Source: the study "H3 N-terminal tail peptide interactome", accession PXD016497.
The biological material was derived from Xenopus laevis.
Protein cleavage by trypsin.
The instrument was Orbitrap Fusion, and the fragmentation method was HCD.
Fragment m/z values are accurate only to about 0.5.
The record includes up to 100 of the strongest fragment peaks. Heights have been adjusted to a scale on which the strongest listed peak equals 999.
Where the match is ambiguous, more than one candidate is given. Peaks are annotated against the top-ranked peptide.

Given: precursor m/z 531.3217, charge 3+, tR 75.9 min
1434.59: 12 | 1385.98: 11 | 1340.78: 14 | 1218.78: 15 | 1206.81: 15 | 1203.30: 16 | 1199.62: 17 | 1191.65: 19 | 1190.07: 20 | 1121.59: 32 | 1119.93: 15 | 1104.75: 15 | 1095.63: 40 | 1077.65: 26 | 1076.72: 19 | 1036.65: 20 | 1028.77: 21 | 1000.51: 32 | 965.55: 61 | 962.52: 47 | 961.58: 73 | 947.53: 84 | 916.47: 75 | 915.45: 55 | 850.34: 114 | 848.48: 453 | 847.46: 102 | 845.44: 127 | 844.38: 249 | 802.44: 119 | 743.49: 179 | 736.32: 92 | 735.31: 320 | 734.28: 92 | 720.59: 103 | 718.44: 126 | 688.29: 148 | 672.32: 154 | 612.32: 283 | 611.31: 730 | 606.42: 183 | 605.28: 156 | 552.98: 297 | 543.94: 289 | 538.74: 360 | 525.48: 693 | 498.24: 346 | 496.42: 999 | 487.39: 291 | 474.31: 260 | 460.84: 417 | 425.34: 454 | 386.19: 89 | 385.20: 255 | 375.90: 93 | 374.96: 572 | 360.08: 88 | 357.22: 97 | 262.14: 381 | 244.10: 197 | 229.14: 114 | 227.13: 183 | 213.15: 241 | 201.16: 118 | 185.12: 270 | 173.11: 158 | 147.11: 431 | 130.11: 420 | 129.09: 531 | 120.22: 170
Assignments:
  129.09 a1 or y1-H2O
  147.11 y1
  244.10 y2-H2O
  262.14 y2
  357.22 a3 or y3-H2O
  374.96 y3 or b6++
  385.20 b3
  386.19 b3 isotope
  425.34 b7++
  460.84 b8++
  487.39 b9-H2O++
  496.42 b9++
  498.24 b4
  525.48 parent-H2O+++
  543.94 b10-H2O++
  552.98 b10++
  611.31 b5
  612.32 b5 isotope
  672.32 y6
  718.44 y13++
  743.49 y7
  844.38 y8
  845.44 y8 isotope
  1077.65 y10-NH3
Peptide: RLDLIHTAALLLDK [99%]
Modifications: none
Theoretical neutral mass: 1590.9457 Da
Precursor mass error: -1.5 ppm
Share of listed intensity explained: 62%
Cleavages seen: 11 of 13
Order taken from the database: L2-D3